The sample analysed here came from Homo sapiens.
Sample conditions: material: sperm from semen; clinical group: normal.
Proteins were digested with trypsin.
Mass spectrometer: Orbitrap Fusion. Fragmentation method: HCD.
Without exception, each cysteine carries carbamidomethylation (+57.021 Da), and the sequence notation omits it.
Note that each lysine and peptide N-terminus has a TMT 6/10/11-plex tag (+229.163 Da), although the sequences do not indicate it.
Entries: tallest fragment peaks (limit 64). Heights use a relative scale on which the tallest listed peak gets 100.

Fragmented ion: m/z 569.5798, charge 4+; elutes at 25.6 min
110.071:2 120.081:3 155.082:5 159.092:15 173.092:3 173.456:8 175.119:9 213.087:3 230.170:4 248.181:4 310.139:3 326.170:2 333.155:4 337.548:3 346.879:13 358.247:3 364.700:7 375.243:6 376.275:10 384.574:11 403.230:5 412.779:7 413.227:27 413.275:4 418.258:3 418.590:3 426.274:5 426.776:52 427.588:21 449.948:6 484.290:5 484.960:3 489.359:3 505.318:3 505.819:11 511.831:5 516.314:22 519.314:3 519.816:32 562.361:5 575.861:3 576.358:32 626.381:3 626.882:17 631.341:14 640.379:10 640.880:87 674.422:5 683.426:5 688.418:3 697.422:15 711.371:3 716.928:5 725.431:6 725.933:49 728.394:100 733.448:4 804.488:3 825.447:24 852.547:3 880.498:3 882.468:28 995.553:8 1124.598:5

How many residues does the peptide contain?
It contains 15 residues.

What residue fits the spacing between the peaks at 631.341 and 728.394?
Subtraction gives 97.053, which matches the residue mass of proline (P) (97.053).

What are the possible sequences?
KQHWLEIGPPDLVER
P(correct): 99%
Alternatives: none

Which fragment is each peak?
- 175.119: y_1
- 403.230: y_3
- 516.314: y_4
- 631.341: y_5
- 728.394: y_6
- 364.700: y_6²⁺
- 825.447: y_7
- 413.227: y_7²⁺
- 882.468: y_8
- 995.553: y_9
- 1124.598: y_10
- 358.247: b_2²⁺
- 852.547: b_3
- 426.776: b_3²⁺
- 519.816: b_4²⁺
- 346.879: b_4³⁺
- 576.358: b_5²⁺
- 384.574: b_5³⁺
- 640.880: b_6²⁺
- 427.588: b_6³⁺
- 697.422: b_7²⁺
- 725.933: b_8²⁺
- 484.290: b_8³⁺
- 880.498: b_11²⁺
- 711.371: y_6-NH3
- 688.418: b_7-H2O²⁺
- 716.928: b_8-H2O²⁺
- 155.082: internal-GP
- 213.087: internal-PD
- 310.139: internal-PPD
- 326.170: internal-PDL
- 110.071: imm(H)
- 159.092: imm(W)
- 230.170: whole tag